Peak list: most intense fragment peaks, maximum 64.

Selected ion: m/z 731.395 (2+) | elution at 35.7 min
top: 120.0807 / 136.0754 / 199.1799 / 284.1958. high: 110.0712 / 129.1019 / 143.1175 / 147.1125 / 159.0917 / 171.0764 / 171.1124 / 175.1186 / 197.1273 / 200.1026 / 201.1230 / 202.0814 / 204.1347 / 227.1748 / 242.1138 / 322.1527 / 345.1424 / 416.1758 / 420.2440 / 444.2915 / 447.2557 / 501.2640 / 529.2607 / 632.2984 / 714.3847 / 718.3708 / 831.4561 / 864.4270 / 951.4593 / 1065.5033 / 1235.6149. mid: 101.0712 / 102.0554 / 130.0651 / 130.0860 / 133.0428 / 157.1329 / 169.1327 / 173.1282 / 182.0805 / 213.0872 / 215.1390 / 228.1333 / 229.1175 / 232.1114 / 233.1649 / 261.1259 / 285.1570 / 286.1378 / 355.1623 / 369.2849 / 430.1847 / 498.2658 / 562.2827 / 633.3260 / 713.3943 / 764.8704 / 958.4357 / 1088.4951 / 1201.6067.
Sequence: LLGLNSSEDISSVK
Certainty: 99%
Modified residues: none
Formula: C62H108N16O24
Cleavages seen: 7 of 13
Neutral mass: 1460.775 Da
Stretches of unproven order: S7-I10, S11-V13
Marked peaks: 102.0554 E immonium; 129.1019 y1-H2O; 130.0860 y1-NH3; 147.1125 y1; 199.1799 a2; 227.1748 b2; 284.1958 b3; 285.1570 internal GLN; 420.2440 y4; 864.4270 y8; 951.4593 y9; 1065.5033 y10; 1235.6149 y12

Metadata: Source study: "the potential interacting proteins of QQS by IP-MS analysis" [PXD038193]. Sample from Arabidopsis thaliana. Experimental condition: material: anthers; time: flower stage 12-15; genotype: wild type; extract: anti-FLAG immunoprecipitation. The enzyme used for digestion was trypsin. These are HCD spectra acquired on LTQ.